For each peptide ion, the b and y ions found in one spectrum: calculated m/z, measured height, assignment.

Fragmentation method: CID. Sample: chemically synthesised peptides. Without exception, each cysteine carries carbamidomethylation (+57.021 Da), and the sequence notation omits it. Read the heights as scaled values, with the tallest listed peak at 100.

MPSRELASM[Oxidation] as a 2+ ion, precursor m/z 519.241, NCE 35
#1 166.0532 <23> y1
#2 229.1005 <4> b2
#3 253.0853 <49> y2
#4 316.1326 <2> b3
#5 324.1224 <26> y3
#6 357.6838 <1> b6^2
#7 393.2024 <2> b7^2
#8 405.1947 <3> y7^2
#9 436.7184 <11> b8^2
#10 437.2065 <11> y4
#11 453.7211 <100> y8^2
#12 472.2337 <5> b4
#13 566.2490 <2> y5
#14 601.2762 <7> b5
#15 714.3604 <59> b6
#16 722.3502 <4> y6
#17 785.3975 <93> b7
#18 809.3822 <21> y7
#19 872.4294 <41> b8
#20 906.4349 <45> y8

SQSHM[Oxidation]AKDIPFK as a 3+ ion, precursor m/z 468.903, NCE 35
#1 147.1128 <1> y1
#2 147.5943 <1> y2^2
#3 216.0979 <11> b2
#4 220.5981 <1> b4^2
#5 294.1158 <1> b5^2
#6 294.1812 <1> y2
#7 303.1299 <1> b3
#8 310.1761 <1> y5^2
#9 329.6343 <1> b6^2
#10 374.2236 <1> y6^2
#11 391.2340 <7> y3
#12 393.6818 <2> b7^2
#13 409.7422 <2> y7^2
#14 440.1888 <3> b4
#15 451.1953 <49> b8^2
#16 483.2599 <4> y8^2
#17 504.3181 <6> y4
#18 507.7373 <2> b9^2
#19 551.7893 <7> y9^2
#20 556.2637 <1> b10^2
#21 587.2242 <3> b5
#22 595.3054 <100> y10^2
#23 619.3450 <4> y5
#24 629.7979 <7> b11^2
#25 658.2614 <1> b6
#26 659.3347 <2> y11^2
#27 747.4399 <1> y6
#28 786.3563 <1> b7
#29 818.4771 <1> y7
#30 901.3832 <1> b8
#31 965.5125 <1> y8
#32 1014.4673 <1> b9

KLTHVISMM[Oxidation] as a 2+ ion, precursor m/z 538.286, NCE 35
#1 166.0532 <32> y1
#2 242.1863 <4> b2
#3 290.1843 <1> b5^2
#4 297.0937 <26> y2
#5 343.2340 <7> b3
#6 346.7263 <1> b6^2
#7 367.1722 <1> y6^2
#8 384.1258 <50> y3
#9 390.2423 <3> b7^2
#10 417.6960 <6> y7^2
#11 455.7626 <20> b8^2
#12 474.2381 <3> y8^2
#13 480.2929 <24> b4
#14 497.2098 <60> y4
#15 579.3613 <53> b5
#16 596.2783 <12> y5
#17 692.4454 <100> b6
#18 733.3372 <17> y6
#19 779.4774 <22> b7
#20 834.3848 <12> y7
#21 910.5179 <51> b8
#22 947.4689 <7> y8

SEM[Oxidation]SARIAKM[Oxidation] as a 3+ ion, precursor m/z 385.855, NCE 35
#1 166.0532 <10> y1
#2 183.0963 <1> y3^2
#3 217.0819 <13> b2
#4 294.1482 <1> y2
#5 317.6889 <1> y5^2
#6 339.6474 <2> b6^2
#7 353.2074 <6> y6^2
#8 396.1895 <1> b7^2
#9 396.7234 <12> y7^2
#10 431.7080 <1> b8^2
#11 451.1493 <1> b4
#12 470.2411 <100> y8^2
#13 478.2694 <2> y4
#14 495.7555 <7> b9^2
#15 522.1865 <90> b5
#16 534.7625 <8> y9^2
#17 678.2875 <1> b6
#18 791.3716 <1> b7
#19 792.4396 <1> y7
#20 862.4088 <1> b8

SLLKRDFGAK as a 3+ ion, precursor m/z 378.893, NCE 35
#1 138.0893 <3> y3^2
#2 147.1128 <2> y1
#3 201.1234 <10> b2
#4 218.1499 <1> y2
#5 269.1370 <1> y5^2
#6 275.1714 <1> y3
#7 299.7054 <1> b5^2
#8 314.2074 <1> b3
#9 347.1876 <3> y6^2
#10 357.2189 <9> b6^2
#11 411.2350 <14> y7^2
#12 422.2398 <8> y4
#13 430.7531 <1> b7^2
#14 442.3024 <1> b4
#15 459.2638 <8> b8^2
#16 467.7771 <100> y8^2
#17 494.7823 <11> b9^2
#18 524.3191 <4> y9^2
#19 537.2667 <1> y5
#20 598.4035 <1> b5
#21 693.3679 <1> y6
#22 713.4304 <1> b6
#23 821.4628 <1> y7
#24 917.5203 <1> b8

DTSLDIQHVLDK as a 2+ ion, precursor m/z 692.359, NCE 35
#1 217.0819 <3> b2
#2 262.1397 <17> y2
#3 304.1139 <4> b3
#4 370.2085 <1> y6^2
#5 375.2238 <27> y3
#6 417.1980 <5> b4
#7 426.7505 <5> y7^2
#8 455.7169 <1> b8^2
#9 474.2922 <23> y4
#10 484.2640 <11> y8^2
#11 505.2511 <1> b9^2
#12 532.2249 <19> b5
#13 540.8060 <28> y9^2
#14 561.7931 <1> b10^2
#15 584.3220 <77> y10^2
#16 611.3511 <53> y5
#17 619.3066 <1> b11^2
#18 634.8459 <74> y11^2
#19 645.3090 <11> b6
#20 739.4097 <43> y6
#21 773.3676 <4> b7
#22 852.4938 <62> y7
#23 910.4265 <18> b8
#24 967.5208 <100> y8
#25 1009.4949 <35> b9
#26 1080.6047 <22> y9
#27 1122.5790 <35> b10
#28 1167.6368 <21> y10
#29 1237.6060 <25> b11
#30 1268.6844 <1> y11

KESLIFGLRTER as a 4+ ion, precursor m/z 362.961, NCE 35
#1 173.0921 <1> b3^2
#2 175.1190 <7> y1
#3 203.1082 <2> y3^2
#4 229.6341 <1> b4^2
#5 244.4768 <1> y6^3
#6 258.1448 <2> b2
#7 281.1588 <1> y4^2
#8 286.1761 <14> b5^2
#9 293.4996 <55> y7^3
#10 304.1616 <1> y2
#11 331.1943 <12> y8^3
#12 345.1768 <13> b3
#13 366.2116 <1> y6^2
#14 368.8890 <1> y9^3
#15 382.5608 <1> b10^3
#16 388.2211 <2> b7^2
#17 397.8997 <1> y10^3
#18 405.2092 <2> y3
#19 439.7458 <100> y7^2
#20 444.7631 <5> b8^2
#21 458.2609 <44> b4
#22 496.2878 <6> y8^2
#23 561.3104 <1> y4
#24 571.3450 <19> b5
#25 573.3375 <2> b10^2
#26 596.3458 <1> y10^2
#27 718.4134 <1> b6
#28 775.4349 <1> b7

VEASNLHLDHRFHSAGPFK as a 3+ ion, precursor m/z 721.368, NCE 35
#1 229.1183 <4> b2
#2 260.1499 <1> y5^2
#3 294.1812 <2> y2
#4 300.1554 <1> b3
#5 372.1954 <1> y7^2
#6 376.1903 <1> b7^2
#7 387.1874 <2> b4
#8 391.2340 <2> y3
#9 448.2554 <2> y4
#10 490.2458 <1> b9^2
#11 501.2303 <1> b5
#12 519.2925 <7> y5
#13 592.3096 <100> y10^2
#14 606.3246 <6> y6
#15 614.3144 <3> b6
#16 649.8231 <7> y11^2
#17 706.3651 <13> y12^2
#18 710.3600 <3> b12^2
#19 743.3835 <1> y7
#20 751.3734 <9> b7
#21 774.8946 <10> y13^2
#22 778.8895 <3> b13^2
#23 822.4055 <3> b14^2
#24 831.4366 <10> y14^2
#25 857.9241 <2> b15^2
#26 864.4574 <6> b8
#27 886.4348 <10> b16^2
#28 888.4581 <10> y15^2
#29 890.4519 <4> y8
#30 931.9741 <15> y16^2
#31 967.4926 <58> y17^2
#32 979.4843 <44> b9
#33 1008.4954 <13> b18^2
#34 1032.0139 <10> y18^2
#35 1046.5530 <1> y9
#36 1116.5432 <1> b10
#37 1183.6119 <4> y10
#38 1272.6444 <1> b11
#39 1298.6389 <1> y11
#40 1411.7229 <1> y12
#41 1419.7128 <1> b12
#42 1556.7717 <1> b13

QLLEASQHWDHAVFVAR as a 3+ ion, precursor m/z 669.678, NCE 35
#1 242.1499 <3> b2
#2 246.1561 <1> y2
#3 296.1843 <1> y5^2
#4 331.7029 <1> y6^2
#5 345.2245 <2> y3
#6 355.2340 <4> b3
#7 400.2323 <19> y7^2
#8 454.2352 <1> b8^2
#9 457.7458 <4> y8^2
#10 484.2766 <1> b4
#11 492.2929 <15> y4
#12 550.7855 <15> y9^2
#13 555.3137 <2> b5
#14 591.3613 <19> y5
#15 604.7884 <2> b10^2
#16 619.3149 <23> y10^2
#17 642.3457 <5> b6
#18 662.3984 <10> y6
#19 673.3178 <1> b11^2
#20 683.3442 <4> y11^2
#21 708.8364 <4> b12^2
#22 726.8602 <45> y12^2
#23 758.3706 <4> b13^2
#24 762.3787 <70> y13^2
#25 770.4043 <1> b7
#26 799.4573 <9> y7
#27 826.9000 <53> y14^2
#28 831.9048 <1> b14^2
#29 881.4390 <1> b15^2
#30 883.4421 <100> y15^2
#31 907.4632 <2> b8
#32 914.4843 <6> y8
#33 939.9841 <4> y16^2
#34 1093.5425 <1> b9
#35 1100.5636 <2> y9
#36 1208.5695 <1> b10
#37 1237.6226 <1> y10
#38 1365.6810 <1> y11

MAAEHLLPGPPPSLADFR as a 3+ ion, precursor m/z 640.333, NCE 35
#1 203.0849 <1> b2
#2 219.1108 <1> y3^2
#3 270.6154 <1> b5^2
#4 274.1220 <1> b3
#5 311.1714 <1> y5^2
#6 322.1874 <11> y2
#7 327.1574 <1> b6^2
#8 354.6874 <1> y6^2
#9 383.6995 <1> b7^2
#10 403.1646 <1> b4
#11 403.2138 <1> y7^2
#12 432.2258 <2> b8^2
#13 437.2143 <1> y3
#14 451.7402 <9> y8^2
#15 460.7366 <4> b9^2
#16 500.2665 <36> y9^2
#17 508.2514 <3> y4
#18 509.2629 <13> b10^2
#19 528.7773 <2> y10^2
#20 540.2235 <1> b5
#21 557.7893 <12> b11^2
#22 577.3036 <100> y11^2
#23 606.3157 <2> b12^2
#24 621.3355 <4> y5
#25 633.8457 <1> y12^2
#26 649.8317 <1> b13^2
#27 653.3076 <3> b6
#28 690.3877 <1> y13^2
#29 706.3738 <2> b14^2
#30 708.3675 <2> y6
#31 758.9172 <1> y14^2
#32 766.3916 <69> b7
#33 799.4058 <9> b16^2
#34 805.4203 <14> y7
#35 823.4385 <1> y15^2
#36 858.9570 <5> y16^2
#37 872.9400 <1> b17^2
#38 894.4756 <4> y17^2
#39 902.4730 <24> y8
#40 920.4658 <23> b9
#41 999.5258 <2> y9
#42 1017.5186 <3> b10
#43 1056.5472 <1> y10
#44 1114.5714 <1> b11
#45 1153.6000 <1> y11
#46 1266.6841 <1> y12
#47 1298.6561 <1> b13

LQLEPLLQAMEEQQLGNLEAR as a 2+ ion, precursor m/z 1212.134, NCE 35
#1 355.2340 <1> b3
#2 375.1987 <7> y3
#3 484.2766 <10> b4
#4 488.2827 <8> y4
#5 581.3293 <1> b5
#6 602.3256 <8> y5
#7 659.3471 <78> y6
#8 694.4134 <12> b6
#9 709.3406 <1> y12^2
#10 744.8592 <1> y13^2
#11 772.4312 <53> y7
#12 807.4974 <25> b7
#13 808.8885 <2> y14^2
#14 865.4305 <2> y15^2
#15 900.4897 <45> y8
#16 935.5560 <24> b8
#17 970.4990 <79> y17^2
#18 1006.5931 <21> b9
#19 1028.5483 <46> y9
#20 1035.0203 <12> y18^2
#21 1091.5623 <12> y19^2
#22 1137.6337 <23> b10
#23 1155.5916 <3> y20^2
#24 1157.5909 <57> y10
#25 1266.6763 <21> b11
#26 1286.6335 <62> y11
#27 1395.7189 <21> b12
#28 1417.6740 <62> y12
#29 1488.7111 <97> y13
#30 1523.7775 <30> b13
#31 1616.7697 <75> y14
#32 1651.8359 <31> b14
#33 1729.8538 <33> y15
#34 1764.9200 <48> b15
#35 1821.9415 <11> b16
#36 1842.9379 <3> y16
#37 1935.9845 <11> b17
#38 1939.9906 <100> y17

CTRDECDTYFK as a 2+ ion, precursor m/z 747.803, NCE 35
#1 262.0856 <2> b2
#2 294.1812 <17> y2
#3 411.6471 <4> b6^2
#4 417.1786 <7> y6^2
#5 418.1867 <2> b3
#6 457.2445 <12> y3
#7 469.1606 <7> b7^2
#8 519.6844 <19> b8^2
#9 533.2137 <23> b4
#10 539.2133 <7> y8^2
#11 558.2922 <42> y4
#12 601.2161 <100> b9^2
#13 617.2639 <5> y9^2
#14 662.2562 <12> b5
#15 673.3192 <24> y5
#16 822.2869 <4> b6
#17 833.3498 <9> y6
#18 937.3138 <53> b7
#19 962.3924 <6> y7
#20 1038.3616 <13> b8
#21 1077.4193 <1> y8
#22 1201.4248 <24> b9
#23 1334.5681 <1> y10
#24 1348.4933 <24> b10